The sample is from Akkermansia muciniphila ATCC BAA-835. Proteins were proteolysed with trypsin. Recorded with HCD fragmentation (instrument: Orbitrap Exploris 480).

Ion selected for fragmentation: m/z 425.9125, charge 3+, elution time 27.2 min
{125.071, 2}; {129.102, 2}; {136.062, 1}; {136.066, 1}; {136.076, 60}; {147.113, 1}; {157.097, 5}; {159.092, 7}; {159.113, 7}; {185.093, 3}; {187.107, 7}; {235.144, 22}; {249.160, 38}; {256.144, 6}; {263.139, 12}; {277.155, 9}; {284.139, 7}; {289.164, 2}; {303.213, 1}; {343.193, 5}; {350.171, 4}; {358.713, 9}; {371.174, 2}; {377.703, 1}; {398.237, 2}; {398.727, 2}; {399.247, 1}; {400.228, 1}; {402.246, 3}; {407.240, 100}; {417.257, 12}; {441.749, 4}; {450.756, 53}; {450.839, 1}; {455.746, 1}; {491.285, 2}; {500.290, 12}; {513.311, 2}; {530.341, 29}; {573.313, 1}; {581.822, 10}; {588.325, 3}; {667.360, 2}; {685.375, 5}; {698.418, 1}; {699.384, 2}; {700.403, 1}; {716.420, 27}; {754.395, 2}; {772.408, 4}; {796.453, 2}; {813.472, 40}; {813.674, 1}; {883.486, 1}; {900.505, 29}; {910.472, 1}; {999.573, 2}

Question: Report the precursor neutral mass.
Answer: 1274.716 Da, which is the difference m/z − 1.00728 multiplied by 3.

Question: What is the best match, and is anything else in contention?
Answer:
1. LYVSPWLNRK	0.99

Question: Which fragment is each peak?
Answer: 147.11 is y1+, 303.21 is y2+, 417.26 is y3+, 530.34 is y4+, 716.42 is y5+, 358.71 is y5++, 813.47 is y6+, 407.24 is y6++, 900.51 is y7+, 450.76 is y7++, 999.57 is y8+, 500.29 is y8++, 581.82 is y9++, 277.16 is b2+, 129.10 is y1-H2O+, 399.25 is y3-H2O+, 400.23 is y3-NH3+, 513.31 is y4-NH3+, 796.45 is y6-NH3+, 398.73 is y6-NH3++, 883.49 is y7-NH3+, 441.75 is y7-H2O++, 491.29 is y8-H2O++, 573.31 is y9-NH3++, 249.16 is a2+, 157.10 is int(SP-CO), 159.11 is int(VS-CO), 185.09 is int(SP), 187.11 is int(VS), 235.14 is int(YV-CO), 256.14 is int(PW-CO), 263.14 is int(YV), 284.14 is int(PW), 350.17 is int(YVS), 371.17 is int(SPW), 136.08 is imm(Y), 159.09 is imm(W)